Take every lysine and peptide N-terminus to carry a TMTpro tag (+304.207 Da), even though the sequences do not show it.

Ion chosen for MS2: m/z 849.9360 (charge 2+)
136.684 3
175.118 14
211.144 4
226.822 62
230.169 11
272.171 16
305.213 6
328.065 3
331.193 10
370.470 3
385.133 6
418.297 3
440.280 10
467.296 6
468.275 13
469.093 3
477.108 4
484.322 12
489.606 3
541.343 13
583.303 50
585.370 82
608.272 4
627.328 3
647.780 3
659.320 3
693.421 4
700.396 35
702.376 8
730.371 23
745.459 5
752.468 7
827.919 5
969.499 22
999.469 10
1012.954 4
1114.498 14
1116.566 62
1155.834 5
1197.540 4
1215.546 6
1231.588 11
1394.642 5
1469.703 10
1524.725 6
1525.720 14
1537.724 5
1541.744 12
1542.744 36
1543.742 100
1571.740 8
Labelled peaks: y1 at 175.118; int PI at 211.144; cleaved tag at 305.213; int PGDD at 385.133; a1 at 440.280; y4-NH3 at 467.296; b1 at 468.275; y4 at 484.322; b2 at 583.303; y5 at 585.370; y6 at 700.396; a3 at 702.376; b3 at 730.371; y9 at 969.499; b6 at 999.469; b7 at 1114.498; y10 at 1116.566; b8-H2O at 1197.540; b8 at 1215.546; y11 at 1231.588
Peptide call: YDFPGDDTPIVR
Match confidence: 99%
Close rivals: -
PTMs: only the fixed ones
Calculated mass: 1697.8585 Da
Error: -0.6 ppm
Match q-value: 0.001
Order not fixed by the main ion series: P4-D6, P9-V11

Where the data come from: Digest: trypsin. The experiment used Orbitrap Fusion Lumos as its mass spectrometer.